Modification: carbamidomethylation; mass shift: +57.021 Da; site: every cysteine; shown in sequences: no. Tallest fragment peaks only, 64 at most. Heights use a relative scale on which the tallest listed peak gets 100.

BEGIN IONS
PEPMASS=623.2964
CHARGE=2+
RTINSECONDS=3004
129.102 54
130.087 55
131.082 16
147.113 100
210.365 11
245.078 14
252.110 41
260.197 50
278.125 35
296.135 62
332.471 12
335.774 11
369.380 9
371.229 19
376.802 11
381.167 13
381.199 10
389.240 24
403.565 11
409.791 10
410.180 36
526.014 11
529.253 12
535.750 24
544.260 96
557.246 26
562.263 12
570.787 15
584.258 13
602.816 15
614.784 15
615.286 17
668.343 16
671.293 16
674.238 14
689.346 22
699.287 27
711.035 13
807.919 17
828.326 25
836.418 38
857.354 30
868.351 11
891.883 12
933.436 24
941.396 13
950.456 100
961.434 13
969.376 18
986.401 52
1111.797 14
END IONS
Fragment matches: y1 (147.113); y2 (260.197); y3 (389.240); y6 (689.346); y7 (836.418); y8 (950.456); y9^2 (544.260); b3 (296.135); b4 (410.180); b5 (557.246); b6 (671.293); b8 (857.354); b9 (986.401); y1-H2O (129.102); y1-NH3 (130.087); y3-H2O (371.229); y8-NH3 (933.436); y9-NH3^2 (535.750); b3-H2O (278.125); b9-NH3 (969.376); a2 (131.082); a5 (529.253); parent-NH3^2 (614.784); internal DE (245.078); internal HN (252.110); parent-NH3^2 isotope (615.286)
Interpretation: SAHNFNADEIK, firm, 99%
Modifications: none
Precursor error: -0.3 ppm
Bonds covered: 8 of 10
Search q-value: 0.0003
Order not shown by the fragments: S1-A2, A7-D8

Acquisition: Proteolytic enzyme: trypsin. Setup: Orbitrap Exploris 480, HCD.